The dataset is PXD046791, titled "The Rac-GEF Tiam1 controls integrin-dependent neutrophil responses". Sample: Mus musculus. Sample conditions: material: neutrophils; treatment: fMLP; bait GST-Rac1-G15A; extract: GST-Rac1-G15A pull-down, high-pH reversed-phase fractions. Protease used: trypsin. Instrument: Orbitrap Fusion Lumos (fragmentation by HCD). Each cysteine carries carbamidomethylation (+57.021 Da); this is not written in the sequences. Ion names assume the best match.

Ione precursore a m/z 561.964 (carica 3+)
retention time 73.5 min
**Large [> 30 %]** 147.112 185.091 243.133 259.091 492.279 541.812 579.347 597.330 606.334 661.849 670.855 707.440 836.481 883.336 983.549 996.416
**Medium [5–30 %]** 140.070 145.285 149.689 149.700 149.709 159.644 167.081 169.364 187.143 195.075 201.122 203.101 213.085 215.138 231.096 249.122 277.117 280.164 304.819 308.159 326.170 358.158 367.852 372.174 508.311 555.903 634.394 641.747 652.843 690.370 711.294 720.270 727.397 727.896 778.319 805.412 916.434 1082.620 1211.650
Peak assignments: y11-H2O++ 661.849; y8 983.549; y11++ 670.855; y9++ 541.812; y10++ 606.334; y6 707.440; int LE 243.133; y8++ 492.279; int EE 259.091; y7 836.481; y5 579.347; y1 147.112; y10-H2O++ 597.330; y4 508.311; int TL-CO 187.143; int TL 215.138; y9 1082.620; y12++ 13C 727.896; b2 231.096; y12++ 727.397; b2-H2O 213.085; a2 203.101; int LEE 372.174; b3-H2O 326.170; y10 1211.650; int EEV 358.158; int FE 277.117; int TF 249.122
ID: ETLEEVFEKATFIK (prob. 0.99)
Modifications: none | Explained intensity: 68% | Backbone bonds with an ion: 10 of 13 | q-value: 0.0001 | Protein's organism: Mus musculus